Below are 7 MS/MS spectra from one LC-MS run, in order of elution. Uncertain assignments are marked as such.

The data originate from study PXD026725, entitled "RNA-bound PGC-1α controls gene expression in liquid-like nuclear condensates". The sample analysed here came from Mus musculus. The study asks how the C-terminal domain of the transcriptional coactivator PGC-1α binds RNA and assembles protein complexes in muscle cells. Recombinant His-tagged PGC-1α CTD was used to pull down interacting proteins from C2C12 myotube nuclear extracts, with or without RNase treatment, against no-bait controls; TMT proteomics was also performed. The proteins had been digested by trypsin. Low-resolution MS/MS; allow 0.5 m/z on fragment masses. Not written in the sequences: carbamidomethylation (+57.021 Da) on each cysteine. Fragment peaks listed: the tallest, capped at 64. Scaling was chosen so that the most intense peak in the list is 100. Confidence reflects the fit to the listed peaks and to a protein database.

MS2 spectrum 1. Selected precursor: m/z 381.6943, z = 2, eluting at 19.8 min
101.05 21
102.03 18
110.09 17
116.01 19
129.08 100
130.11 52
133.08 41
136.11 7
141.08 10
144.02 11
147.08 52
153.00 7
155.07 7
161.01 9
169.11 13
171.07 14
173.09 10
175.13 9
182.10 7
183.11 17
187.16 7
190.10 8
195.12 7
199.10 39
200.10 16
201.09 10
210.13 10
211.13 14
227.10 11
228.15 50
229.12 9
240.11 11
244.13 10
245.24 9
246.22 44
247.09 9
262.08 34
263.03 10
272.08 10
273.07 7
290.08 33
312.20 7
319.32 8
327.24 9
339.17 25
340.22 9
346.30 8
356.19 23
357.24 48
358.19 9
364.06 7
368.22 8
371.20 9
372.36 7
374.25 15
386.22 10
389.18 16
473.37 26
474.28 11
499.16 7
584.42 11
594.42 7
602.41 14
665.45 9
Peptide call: DLCGAVK [very low, 35%] or [+42.0106]-MGGTQVK [very low, 25%] or something else [low, 40%]
Different peptides fit this precursor.
Peak assignments, assuming the first:
101.05 21 unassigned
102.03 18 unassigned
110.09 17 unassigned
116.01 19 unassigned
129.08 100 y1-H2O
130.11 52 unassigned
133.08 41 unassigned
136.11 7 unassigned
141.08 10 unassigned
144.02 11 unassigned
147.08 52 y1
153.00 7 unassigned
155.07 7 unassigned
161.01 9 unassigned
169.11 13 unassigned
171.07 14 unassigned
173.09 10 unassigned
175.13 9 unassigned
182.10 7 unassigned
183.11 17 unassigned
187.16 7 unassigned
190.10 8 unassigned
195.12 7 unassigned
199.10 39 unassigned
200.10 16 unassigned
201.09 10 unassigned
210.13 10 unassigned
211.13 14 b2-H2O
227.10 11 unassigned
228.15 50 y2-H2O
229.12 9 unassigned
240.11 11 unassigned
244.13 10 unassigned
245.24 9 unassigned
246.22 44 y2
247.09 9 unassigned
262.08 34 unassigned
263.03 10 unassigned
272.08 10 unassigned
273.07 7 unassigned
290.08 33 unassigned
312.20 7 unassigned
319.32 8 unassigned
327.24 9 unassigned
339.17 25 unassigned
340.22 9 unassigned
346.30 8 unassigned
356.19 23 unassigned
357.24 48 unassigned
358.19 9 unassigned
364.06 7 unassigned
368.22 8 unassigned
371.20 9 b3-H2O
372.36 7 unassigned
374.25 15 y4
386.22 10 unassigned
389.18 16 b3
473.37 26 unassigned
474.28 11 unassigned
499.16 7 b5-H2O
584.42 11 unassigned
594.42 7 unassigned
602.41 14 unassigned
665.45 9 unassigned

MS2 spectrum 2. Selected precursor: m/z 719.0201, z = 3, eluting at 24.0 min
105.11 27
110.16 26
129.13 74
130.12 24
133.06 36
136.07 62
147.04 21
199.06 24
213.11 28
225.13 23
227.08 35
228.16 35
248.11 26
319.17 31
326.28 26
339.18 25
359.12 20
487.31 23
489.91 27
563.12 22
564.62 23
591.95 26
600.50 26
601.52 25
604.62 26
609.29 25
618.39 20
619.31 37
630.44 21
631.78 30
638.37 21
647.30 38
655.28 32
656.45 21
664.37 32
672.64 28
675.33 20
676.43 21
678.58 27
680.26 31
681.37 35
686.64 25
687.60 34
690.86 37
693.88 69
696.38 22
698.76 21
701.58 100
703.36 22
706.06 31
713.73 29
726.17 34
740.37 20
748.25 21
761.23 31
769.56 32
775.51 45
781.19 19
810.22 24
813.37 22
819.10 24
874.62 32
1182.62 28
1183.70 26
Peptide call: ESCQISHNPDIVKEKENK [high, 90%]
Bonds covered: 8 of 17
Organism: Mus musculus
Residues the ladder does not order: S2-I5, H7-N8, P9-I11, E14-N17
Peak assignments:
105.11 27 unassigned
110.16 26 imm(H)
129.13 74 y1-H2O
130.12 24 unassigned
133.06 36 unassigned
136.07 62 unassigned
147.04 21 y1
199.06 24 b2-H2O
213.11 28 unassigned
225.13 23 unassigned
227.08 35 unassigned
228.16 35 unassigned
248.11 26 unassigned
319.17 31 unassigned
326.28 26 unassigned
339.18 25 unassigned
359.12 20 b3-H2O
487.31 23 b4-H2O
489.91 27 unassigned
563.12 22 unassigned
564.62 23 unassigned
591.95 26 unassigned
600.50 26 y10++
601.52 25 unassigned
604.62 26 unassigned
609.29 25 unassigned
618.39 20 b5
619.31 37 unassigned
630.44 21 y5-NH3
631.78 30 unassigned
638.37 21 unassigned
647.30 38 y5
655.28 32 unassigned
656.45 21 unassigned
664.37 32 unassigned
672.64 28 unassigned
675.33 20 unassigned
676.43 21 y17+++
678.58 27 unassigned
680.26 31 unassigned
681.37 35 unassigned
686.64 25 unassigned
687.60 34 unassigned
690.86 37 b12++
693.88 69 unassigned
696.38 22 unassigned
698.76 21 unassigned
701.58 100 unassigned
703.36 22 unassigned
706.06 31 unassigned
713.73 29 unassigned
726.17 34 y12++
740.37 20 unassigned
748.25 21 unassigned
761.23 31 unassigned
769.56 32 y13++
775.51 45 y6
781.19 19 unassigned
810.22 24 unassigned
813.37 22 unassigned
819.10 24 unassigned
874.62 32 y7
1182.62 28 unassigned
1183.70 26 unassigned

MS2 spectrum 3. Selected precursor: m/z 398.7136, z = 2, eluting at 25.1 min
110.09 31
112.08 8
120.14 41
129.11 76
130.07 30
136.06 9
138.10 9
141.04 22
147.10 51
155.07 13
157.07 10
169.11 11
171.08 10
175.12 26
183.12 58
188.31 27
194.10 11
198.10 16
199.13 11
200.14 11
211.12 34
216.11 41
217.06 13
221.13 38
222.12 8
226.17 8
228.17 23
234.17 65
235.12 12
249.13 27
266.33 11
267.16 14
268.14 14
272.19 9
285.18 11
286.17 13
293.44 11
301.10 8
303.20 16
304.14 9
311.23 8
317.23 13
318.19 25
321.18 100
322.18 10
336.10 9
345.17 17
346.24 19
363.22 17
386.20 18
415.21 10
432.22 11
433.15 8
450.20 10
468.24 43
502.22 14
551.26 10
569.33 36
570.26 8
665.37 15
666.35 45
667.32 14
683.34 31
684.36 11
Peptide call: EKFASSK [very low, 30%] or EKAFSSK [very low, 5%] or something else [moderate, 65%]
Two adjacent residues could be the other way round.
Peak assignments, assuming the first:
110.09 31 unassigned
112.08 8 unassigned
120.14 41 imm(F)
129.11 76 y1-H2O
130.07 30 unassigned
136.06 9 unassigned
138.10 9 unassigned
141.04 22 unassigned
147.10 51 y1
155.07 13 unassigned
157.07 10 unassigned
169.11 11 unassigned
171.08 10 unassigned
175.12 26 unassigned
183.12 58 unassigned
188.31 27 unassigned
194.10 11 unassigned
198.10 16 unassigned
199.13 11 unassigned
200.14 11 unassigned
211.12 34 unassigned
216.11 41 unassigned
217.06 13 unassigned
221.13 38 unassigned
222.12 8 unassigned
226.17 8 unassigned
228.17 23 unassigned
234.17 65 y2
235.12 12 unassigned
249.13 27 unassigned
266.33 11 unassigned
267.16 14 unassigned
268.14 14 unassigned
272.19 9 unassigned
285.18 11 unassigned
286.17 13 unassigned
293.44 11 unassigned
301.10 8 unassigned
303.20 16 y3-H2O
304.14 9 unassigned
311.23 8 unassigned
317.23 13 unassigned
318.19 25 unassigned
321.18 100 y3
322.18 10 unassigned
336.10 9 unassigned
345.17 17 unassigned
346.24 19 unassigned
363.22 17 unassigned
386.20 18 unassigned
415.21 10 unassigned
432.22 11 unassigned
433.15 8 unassigned
450.20 10 unassigned
468.24 43 unassigned
502.22 14 unassigned
551.26 10 unassigned
569.33 36 unassigned
570.26 8 unassigned
665.37 15 unassigned
666.35 45 unassigned
667.32 14 unassigned
683.34 31 unassigned
684.36 11 unassigned

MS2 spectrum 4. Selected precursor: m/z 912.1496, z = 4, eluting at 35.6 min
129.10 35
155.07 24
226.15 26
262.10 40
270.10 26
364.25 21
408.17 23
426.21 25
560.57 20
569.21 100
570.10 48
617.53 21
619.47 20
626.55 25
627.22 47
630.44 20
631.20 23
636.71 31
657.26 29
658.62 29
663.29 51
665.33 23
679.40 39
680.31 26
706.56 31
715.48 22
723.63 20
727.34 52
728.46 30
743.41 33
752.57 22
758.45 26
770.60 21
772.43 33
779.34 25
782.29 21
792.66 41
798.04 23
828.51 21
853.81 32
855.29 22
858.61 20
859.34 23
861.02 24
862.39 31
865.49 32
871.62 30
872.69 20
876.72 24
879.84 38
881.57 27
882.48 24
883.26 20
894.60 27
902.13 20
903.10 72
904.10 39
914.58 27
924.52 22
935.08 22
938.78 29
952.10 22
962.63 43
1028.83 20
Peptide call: none found

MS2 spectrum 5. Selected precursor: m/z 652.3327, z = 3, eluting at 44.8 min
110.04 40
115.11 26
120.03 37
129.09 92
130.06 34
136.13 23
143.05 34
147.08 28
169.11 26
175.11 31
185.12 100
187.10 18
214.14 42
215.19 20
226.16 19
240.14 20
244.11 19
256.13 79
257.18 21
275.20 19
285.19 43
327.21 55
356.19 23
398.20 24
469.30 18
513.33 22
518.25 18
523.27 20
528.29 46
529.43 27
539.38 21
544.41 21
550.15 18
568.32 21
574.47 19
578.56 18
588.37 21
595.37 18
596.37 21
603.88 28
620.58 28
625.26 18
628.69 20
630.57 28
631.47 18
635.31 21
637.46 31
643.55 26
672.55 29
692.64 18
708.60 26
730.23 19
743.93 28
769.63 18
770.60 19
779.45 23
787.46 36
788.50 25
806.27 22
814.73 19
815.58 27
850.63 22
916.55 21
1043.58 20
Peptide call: VNLEESTGVENSPAGARPK [moderate, 75%] or something else [very low, 25%]
Peak assignments:
110.04 40 unassigned
115.11 26 unassigned
120.03 37 unassigned
129.09 92 y1-H2O
130.06 34 unassigned
136.13 23 unassigned
143.05 34 unassigned
147.08 28 y1
169.11 26 unassigned
175.11 31 unassigned
185.12 100 unassigned
187.10 18 unassigned
214.14 42 b2
215.19 20 unassigned
226.16 19 y2-H2O
240.14 20 unassigned
244.11 19 y2
256.13 79 unassigned
257.18 21 unassigned
275.20 19 unassigned
285.19 43 unassigned
327.21 55 b3
356.19 23 unassigned
398.20 24 unassigned
469.30 18 unassigned
513.33 22 unassigned
518.25 18 unassigned
523.27 20 unassigned
528.29 46 y5
529.43 27 unassigned
539.38 21 unassigned
544.41 21 unassigned
550.15 18 unassigned
568.32 21 unassigned
574.47 19 unassigned
578.56 18 unassigned
588.37 21 unassigned
595.37 18 unassigned
596.37 21 unassigned
603.88 28 unassigned
620.58 28 unassigned
625.26 18 unassigned
628.69 20 unassigned
630.57 28 b12++
631.47 18 unassigned
635.31 21 unassigned
637.46 31 unassigned
643.55 26 unassigned
672.55 29 unassigned
692.64 18 unassigned
708.60 26 unassigned
730.23 19 unassigned
743.93 28 unassigned
769.63 18 unassigned
770.60 19 unassigned
779.45 23 unassigned
787.46 36 unassigned
788.50 25 unassigned
806.27 22 unassigned
814.73 19 unassigned
815.58 27 unassigned
850.63 22 unassigned
916.55 21 unassigned
1043.58 20 unassigned

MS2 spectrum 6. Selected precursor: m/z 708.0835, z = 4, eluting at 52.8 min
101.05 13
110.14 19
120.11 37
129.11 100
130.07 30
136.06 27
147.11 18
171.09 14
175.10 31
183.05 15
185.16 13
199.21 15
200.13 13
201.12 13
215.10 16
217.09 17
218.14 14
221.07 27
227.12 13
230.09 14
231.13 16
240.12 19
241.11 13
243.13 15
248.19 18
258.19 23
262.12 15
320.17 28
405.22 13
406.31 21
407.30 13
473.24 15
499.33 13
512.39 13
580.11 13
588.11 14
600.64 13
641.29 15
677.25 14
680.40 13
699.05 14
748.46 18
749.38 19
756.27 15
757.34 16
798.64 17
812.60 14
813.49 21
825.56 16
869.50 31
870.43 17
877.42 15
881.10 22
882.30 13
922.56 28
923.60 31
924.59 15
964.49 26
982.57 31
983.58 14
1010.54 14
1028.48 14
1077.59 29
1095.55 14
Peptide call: no confident match

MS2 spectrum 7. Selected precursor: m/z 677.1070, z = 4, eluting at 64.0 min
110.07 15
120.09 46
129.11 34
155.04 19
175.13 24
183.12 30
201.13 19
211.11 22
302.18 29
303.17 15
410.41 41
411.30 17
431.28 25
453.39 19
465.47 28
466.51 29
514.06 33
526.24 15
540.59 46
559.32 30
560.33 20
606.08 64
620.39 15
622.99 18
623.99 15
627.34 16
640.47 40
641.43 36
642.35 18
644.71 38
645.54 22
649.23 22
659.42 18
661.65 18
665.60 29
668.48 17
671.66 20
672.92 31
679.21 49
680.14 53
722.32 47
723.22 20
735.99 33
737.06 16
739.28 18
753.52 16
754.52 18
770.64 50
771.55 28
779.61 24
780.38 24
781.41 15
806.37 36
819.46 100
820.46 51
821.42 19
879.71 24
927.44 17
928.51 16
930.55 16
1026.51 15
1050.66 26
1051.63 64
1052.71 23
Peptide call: unassigned